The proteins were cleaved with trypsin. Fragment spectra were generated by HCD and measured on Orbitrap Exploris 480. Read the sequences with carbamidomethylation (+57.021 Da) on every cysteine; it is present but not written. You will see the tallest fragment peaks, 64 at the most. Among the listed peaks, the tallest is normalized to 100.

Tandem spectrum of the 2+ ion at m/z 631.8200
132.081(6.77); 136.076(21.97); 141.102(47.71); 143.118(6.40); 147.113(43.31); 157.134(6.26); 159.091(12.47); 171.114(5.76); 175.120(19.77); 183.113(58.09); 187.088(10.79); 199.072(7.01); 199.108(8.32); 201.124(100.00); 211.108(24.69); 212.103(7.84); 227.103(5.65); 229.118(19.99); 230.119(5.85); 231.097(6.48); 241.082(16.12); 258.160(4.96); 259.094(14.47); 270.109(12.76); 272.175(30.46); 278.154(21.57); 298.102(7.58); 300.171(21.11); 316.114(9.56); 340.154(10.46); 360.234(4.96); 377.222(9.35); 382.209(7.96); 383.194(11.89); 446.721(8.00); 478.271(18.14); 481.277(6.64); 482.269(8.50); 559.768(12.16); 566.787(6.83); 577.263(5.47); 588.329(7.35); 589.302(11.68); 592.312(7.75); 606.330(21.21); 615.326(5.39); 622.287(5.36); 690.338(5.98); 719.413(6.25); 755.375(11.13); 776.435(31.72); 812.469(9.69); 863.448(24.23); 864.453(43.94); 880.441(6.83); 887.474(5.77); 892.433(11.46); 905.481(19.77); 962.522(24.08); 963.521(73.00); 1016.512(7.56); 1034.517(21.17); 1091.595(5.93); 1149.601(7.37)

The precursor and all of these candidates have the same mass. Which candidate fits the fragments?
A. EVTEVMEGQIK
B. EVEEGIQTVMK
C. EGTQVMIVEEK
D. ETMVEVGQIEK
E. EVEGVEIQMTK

(B)
The b and y ions that match come to 3 for A, 10 for B, 1 for C, 2 for D and 4 for E.

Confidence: 99%
Explained peaks: 201.124 = a2+, 147.113 = y1+, 776.435 = y7+, 211.108 = b2-H2O+, 278.154 = y2+, 606.330 = y5+, 1034.517 = y9+, 229.118 = b2+, 905.481 = y8+, 478.271 = y4+, 589.302 = y5-NH3+, 340.154 = b3-H2O+, 316.114 = int. EEG, 377.222 = y3+, 298.102 = int. EEG-H2O, 1016.512 = y9-H2O+, 719.413 = y6+, 887.474 = y8-H2O+